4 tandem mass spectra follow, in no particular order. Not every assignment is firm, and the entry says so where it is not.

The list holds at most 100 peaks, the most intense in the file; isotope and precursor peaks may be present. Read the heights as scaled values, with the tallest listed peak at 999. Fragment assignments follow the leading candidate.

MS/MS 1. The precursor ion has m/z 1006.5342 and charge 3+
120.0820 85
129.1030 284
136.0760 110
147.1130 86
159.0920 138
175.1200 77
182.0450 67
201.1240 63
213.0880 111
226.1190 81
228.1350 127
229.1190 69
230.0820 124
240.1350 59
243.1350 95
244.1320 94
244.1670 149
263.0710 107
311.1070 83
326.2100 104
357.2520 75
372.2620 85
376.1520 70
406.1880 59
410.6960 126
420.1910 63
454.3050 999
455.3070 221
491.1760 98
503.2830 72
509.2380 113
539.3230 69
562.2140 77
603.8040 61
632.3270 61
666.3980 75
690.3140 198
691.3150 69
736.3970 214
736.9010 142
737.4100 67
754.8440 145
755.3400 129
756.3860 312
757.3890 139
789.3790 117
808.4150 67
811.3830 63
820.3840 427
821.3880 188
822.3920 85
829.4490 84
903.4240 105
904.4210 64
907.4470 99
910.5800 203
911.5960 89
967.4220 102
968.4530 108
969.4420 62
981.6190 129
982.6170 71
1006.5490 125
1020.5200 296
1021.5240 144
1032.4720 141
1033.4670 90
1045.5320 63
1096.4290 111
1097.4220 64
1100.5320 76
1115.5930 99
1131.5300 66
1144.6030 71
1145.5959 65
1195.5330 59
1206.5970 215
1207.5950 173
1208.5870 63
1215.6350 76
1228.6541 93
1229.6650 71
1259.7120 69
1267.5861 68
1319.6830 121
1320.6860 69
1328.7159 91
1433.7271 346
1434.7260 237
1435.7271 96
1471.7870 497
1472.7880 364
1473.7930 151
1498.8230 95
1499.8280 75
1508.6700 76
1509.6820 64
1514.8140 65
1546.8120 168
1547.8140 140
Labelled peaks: -
Ranked matches: unknown

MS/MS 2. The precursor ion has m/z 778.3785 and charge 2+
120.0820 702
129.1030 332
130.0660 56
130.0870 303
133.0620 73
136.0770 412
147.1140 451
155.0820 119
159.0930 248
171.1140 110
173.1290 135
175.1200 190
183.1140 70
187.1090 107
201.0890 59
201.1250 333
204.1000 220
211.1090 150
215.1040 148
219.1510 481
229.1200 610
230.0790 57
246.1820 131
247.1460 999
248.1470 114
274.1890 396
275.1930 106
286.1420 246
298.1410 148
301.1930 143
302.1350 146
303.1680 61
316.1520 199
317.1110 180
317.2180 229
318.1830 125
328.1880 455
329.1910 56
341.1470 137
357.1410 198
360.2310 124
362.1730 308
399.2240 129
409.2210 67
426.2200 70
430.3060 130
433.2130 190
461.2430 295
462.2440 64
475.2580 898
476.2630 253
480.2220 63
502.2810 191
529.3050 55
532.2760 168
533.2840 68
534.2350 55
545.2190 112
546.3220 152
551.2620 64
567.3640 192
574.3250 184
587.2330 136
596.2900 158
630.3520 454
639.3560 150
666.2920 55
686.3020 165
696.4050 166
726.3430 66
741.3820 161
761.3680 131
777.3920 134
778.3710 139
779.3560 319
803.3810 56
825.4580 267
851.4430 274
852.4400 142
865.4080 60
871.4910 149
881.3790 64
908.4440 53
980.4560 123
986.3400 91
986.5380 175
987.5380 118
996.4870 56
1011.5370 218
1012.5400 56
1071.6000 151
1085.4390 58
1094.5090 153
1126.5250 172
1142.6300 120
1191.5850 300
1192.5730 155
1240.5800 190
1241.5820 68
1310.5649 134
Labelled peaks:
y1 147.1140
y2 246.1820
y3 317.2180
y4 430.3060
y5 567.3640
y6 696.4050
y7 825.4580
y8 1011.5370
y10 1240.5800
b2 229.1200
b3 316.1520
b5 545.2190
b11 1310.5649
y1-18 129.1030
y1-17 130.0870
b2-18 211.1090
b3-18 298.1410
a2 201.1250
SND internal 317.1110
imm W 159.0930
y8 isotope 1012.5400
y10 isotope 1241.5820
Ranked matches: {"[+27.9949]-SLSNDWEEHLAVK": "55%", "S[+27.9949]LSNDWEEHLAVK": "25%", "SLS[+27.9949]NDWEEHLAVK": "10%"}

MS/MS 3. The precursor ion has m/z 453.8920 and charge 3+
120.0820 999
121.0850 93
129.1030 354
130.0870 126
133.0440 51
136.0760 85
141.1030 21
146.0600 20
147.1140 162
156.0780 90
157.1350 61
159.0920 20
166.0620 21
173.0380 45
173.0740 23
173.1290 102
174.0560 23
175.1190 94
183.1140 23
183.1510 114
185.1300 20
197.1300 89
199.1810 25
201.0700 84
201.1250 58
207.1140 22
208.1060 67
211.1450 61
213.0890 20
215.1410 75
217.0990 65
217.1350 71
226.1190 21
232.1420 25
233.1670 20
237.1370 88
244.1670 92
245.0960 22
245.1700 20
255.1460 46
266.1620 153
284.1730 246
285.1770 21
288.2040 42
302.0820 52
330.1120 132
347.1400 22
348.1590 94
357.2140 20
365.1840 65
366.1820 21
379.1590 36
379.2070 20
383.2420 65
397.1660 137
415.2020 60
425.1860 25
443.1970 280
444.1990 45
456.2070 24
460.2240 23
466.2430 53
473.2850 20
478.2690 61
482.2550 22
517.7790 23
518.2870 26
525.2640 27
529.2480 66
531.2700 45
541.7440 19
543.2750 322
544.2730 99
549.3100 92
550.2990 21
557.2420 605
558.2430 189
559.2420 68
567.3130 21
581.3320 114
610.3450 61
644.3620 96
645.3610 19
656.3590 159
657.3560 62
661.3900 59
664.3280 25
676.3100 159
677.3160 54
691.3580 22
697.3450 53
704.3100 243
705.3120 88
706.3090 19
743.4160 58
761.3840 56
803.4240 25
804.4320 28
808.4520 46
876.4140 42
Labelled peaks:
y1 147.1140
y2 284.1730
y3 383.2420
y4 543.2750
y5 656.3590
y6 803.4240
b3 330.1120
b4 443.1970
b5 557.2420
b6 704.3100
y1-18 129.1030
y1-17 130.0870
y2-18 266.1620
y4-18 525.2640
b2-18 201.0700
b4-18 425.1860
a4 415.2020
a5 529.2480
VH internal 237.1370
C[+57.0215]VH internal 397.1660
imm F 120.0820
imm C(cam) 133.0440
imm F isotope 121.0850
y2 isotope 285.1770
b4 isotope 444.1990
b5 isotope 558.2430
b5 2nd isotope 559.2420
b6 isotope 705.3120
b6 2nd isotope 706.3090
Ranked matches: {"M[+15.9949]AE[-18.0106]INFLC[+57.0215]VHK": "75%", "none of these": "25%"}

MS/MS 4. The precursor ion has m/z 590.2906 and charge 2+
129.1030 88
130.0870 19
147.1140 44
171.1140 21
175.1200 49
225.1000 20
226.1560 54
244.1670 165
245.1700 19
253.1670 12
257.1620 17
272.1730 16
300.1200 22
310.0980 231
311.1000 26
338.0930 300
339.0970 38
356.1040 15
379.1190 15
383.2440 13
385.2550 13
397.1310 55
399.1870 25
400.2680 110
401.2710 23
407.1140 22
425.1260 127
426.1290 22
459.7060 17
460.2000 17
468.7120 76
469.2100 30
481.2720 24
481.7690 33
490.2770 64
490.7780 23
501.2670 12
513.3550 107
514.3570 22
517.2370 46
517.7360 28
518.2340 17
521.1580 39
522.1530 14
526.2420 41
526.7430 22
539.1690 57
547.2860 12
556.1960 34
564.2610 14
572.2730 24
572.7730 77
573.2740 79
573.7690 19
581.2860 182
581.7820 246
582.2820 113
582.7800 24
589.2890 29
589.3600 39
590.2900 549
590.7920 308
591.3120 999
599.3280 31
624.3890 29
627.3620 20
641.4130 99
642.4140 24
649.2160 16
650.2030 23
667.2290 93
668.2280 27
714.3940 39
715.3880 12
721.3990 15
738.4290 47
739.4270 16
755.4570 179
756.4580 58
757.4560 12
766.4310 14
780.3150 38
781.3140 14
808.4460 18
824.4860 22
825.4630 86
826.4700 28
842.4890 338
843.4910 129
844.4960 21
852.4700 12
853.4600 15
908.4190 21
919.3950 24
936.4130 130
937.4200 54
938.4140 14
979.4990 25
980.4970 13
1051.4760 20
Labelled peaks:
y1 147.1140
y2 244.1670
y3 400.2680
y4 513.3550
y5 641.4130
y6 755.4570
y7 842.4890
y8^2 490.2770
b3 338.0930
b4 425.1260
b5 539.1690
b6 667.2290
b7 780.3150
b8 936.4130
b8^2 468.7120
b9^2 517.2370
y1-18 129.1030
y1-17 130.0870
y2-18 226.1560
y3-17 383.2440
y5-17 624.3890
y6-17 738.4290
y7-18 824.4860
y7-17 825.4630
y8-18^2 481.2720
y8-17^2 481.7690
b4-18 407.1140
b5-18 521.1580
b6-18 649.2160
b6-17 650.2030
b8-17 919.3950
b8-18^2 459.7060
b8-17^2 460.2000
a3 310.0980
a4 397.1310
a8 908.4190
p-18^2 581.2860
p-17^2 581.7820
p^2 590.2900
HS internal 225.1000
y2 isotope 245.1700
a3 isotope 311.1000
b3 isotope 339.0970
y3 isotope 401.2710
b4 isotope 426.1290
b8^2 isotope 469.2100
y8^2 isotope 490.7780
y4 isotope 514.3570
b9^2 isotope 517.7360
b9^2 2nd isotope 518.2340
p-17^2 isotope 582.2820
p-17^2 2nd isotope 582.7800
p^2 isotope 590.7920
y5 isotope 642.4140
b6 isotope 668.2280
y6-17 isotope 739.4270
y6 isotope 756.4580
y6 2nd isotope 757.4560
b7 isotope 781.3140
y7-17 isotope 826.4700
y7 isotope 843.4910
y7 2nd isotope 844.4960
b8 isotope 937.4200
Ranked matches: {"C[+39.9949]GHSNQLRPK": "70%", "none of these": "30%"}

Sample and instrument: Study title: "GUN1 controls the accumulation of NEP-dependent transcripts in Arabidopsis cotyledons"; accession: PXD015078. The sample was prepared from Arabidopsis thaliana. Protein digestion was performed with trypsin. Note that the instrument was Q Exactive.